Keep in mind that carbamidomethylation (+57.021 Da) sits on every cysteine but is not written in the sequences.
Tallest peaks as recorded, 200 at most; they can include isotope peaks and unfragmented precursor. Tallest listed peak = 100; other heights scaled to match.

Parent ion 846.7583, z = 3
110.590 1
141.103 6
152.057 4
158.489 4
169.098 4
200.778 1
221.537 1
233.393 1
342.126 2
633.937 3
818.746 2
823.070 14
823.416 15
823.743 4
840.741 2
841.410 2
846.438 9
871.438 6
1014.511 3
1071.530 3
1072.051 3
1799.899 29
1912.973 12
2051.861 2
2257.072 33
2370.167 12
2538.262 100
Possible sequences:
* APLDNDIGVSEATRIDPNAWVER (prob. 90%)
Modifications: none; Elemental formula: C109H172N32O38; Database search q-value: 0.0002; Protein: Beta-galactosidase (lacZ, Q8X685); Observed mass: 2537.253 Da
Peak labels:
a2: 141.103
b2: 169.098
precursor-H2O^3+: 840.741
y7: 871.438
y18^2+: 1014.511
y19^2+: 1071.530
y16: 1799.899
y17: 1912.973
y20: 2257.072
y21: 2370.167
precursor: 2538.262

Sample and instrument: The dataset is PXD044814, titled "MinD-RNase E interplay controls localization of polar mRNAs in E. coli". Sample from Escherichia coli. Recorded for this sample: strain: chi1488 (minicell-producing); material: minicells (cell poles); extract: anti-GFP pull-down of MS2-GFP-bound RNA, on-bead tryptic digest. The digest was prepared with trypsin. Instrument = Q Exactive Plus. Fragment peaks have been charge-reduced to 1+ wherever their charge could be determined.